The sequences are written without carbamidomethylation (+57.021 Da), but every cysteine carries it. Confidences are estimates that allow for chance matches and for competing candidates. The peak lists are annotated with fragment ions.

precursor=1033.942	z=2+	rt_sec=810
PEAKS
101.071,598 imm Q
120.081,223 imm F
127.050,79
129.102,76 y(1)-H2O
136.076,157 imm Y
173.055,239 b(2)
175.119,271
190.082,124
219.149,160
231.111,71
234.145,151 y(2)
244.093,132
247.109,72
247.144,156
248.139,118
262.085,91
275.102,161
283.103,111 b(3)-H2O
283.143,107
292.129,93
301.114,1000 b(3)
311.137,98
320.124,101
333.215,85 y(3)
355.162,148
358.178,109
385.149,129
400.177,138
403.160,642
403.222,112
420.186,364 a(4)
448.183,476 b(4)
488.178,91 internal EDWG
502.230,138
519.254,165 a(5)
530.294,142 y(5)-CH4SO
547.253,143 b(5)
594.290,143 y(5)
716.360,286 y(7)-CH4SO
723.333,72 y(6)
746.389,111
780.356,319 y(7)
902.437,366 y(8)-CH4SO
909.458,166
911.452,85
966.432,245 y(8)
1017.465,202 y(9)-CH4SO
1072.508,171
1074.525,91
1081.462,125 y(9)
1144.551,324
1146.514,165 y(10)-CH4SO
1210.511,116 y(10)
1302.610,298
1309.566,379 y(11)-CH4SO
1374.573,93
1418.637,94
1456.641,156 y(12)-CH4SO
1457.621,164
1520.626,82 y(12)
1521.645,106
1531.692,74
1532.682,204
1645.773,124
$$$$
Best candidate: GDQFVFYEDWGENM(ox)VSK
Estimated probability: 99%
Modified residues: oxidation on M14
Elemental formula: C93H127N21O31S
Calculated monoisotopic mass: 2065.8728 Da
Intensity explained: 55%
Backbone bonds with an ion: 12 of 16
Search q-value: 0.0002
Neutral mass: 2065.869 Da
Order not fixed by the main ion series: G1-D2, F6-Y7, N13-M14, S16-K17

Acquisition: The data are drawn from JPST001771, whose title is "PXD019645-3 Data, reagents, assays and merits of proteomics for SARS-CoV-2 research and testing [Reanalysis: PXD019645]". Sample details: material: cells. Peptides were produced with trypsin as the protease. Tandem mass spectra were obtained on Orbitrap Fusion Lumos.